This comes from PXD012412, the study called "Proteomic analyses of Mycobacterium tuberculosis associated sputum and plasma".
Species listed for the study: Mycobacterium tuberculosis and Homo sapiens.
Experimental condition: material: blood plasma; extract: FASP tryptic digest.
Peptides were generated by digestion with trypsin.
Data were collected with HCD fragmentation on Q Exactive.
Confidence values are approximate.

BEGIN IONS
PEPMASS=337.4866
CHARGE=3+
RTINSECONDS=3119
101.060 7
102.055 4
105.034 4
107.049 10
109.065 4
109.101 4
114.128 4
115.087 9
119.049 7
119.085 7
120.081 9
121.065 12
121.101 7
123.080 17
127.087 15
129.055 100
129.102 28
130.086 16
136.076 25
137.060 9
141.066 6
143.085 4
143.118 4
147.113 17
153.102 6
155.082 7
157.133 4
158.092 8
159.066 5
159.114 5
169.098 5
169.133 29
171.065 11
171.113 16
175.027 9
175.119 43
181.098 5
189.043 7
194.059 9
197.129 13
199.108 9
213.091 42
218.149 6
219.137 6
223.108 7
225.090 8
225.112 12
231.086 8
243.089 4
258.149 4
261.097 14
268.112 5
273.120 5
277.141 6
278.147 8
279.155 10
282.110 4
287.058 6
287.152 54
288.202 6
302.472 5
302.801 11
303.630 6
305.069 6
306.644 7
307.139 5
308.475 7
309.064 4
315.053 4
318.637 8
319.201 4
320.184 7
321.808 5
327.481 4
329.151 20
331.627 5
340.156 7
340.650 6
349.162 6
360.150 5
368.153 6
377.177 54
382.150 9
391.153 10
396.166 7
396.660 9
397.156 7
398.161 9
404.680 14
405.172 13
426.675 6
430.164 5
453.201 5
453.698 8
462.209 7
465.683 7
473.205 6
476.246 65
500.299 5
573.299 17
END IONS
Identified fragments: nothing assigned
Possible identities: unknown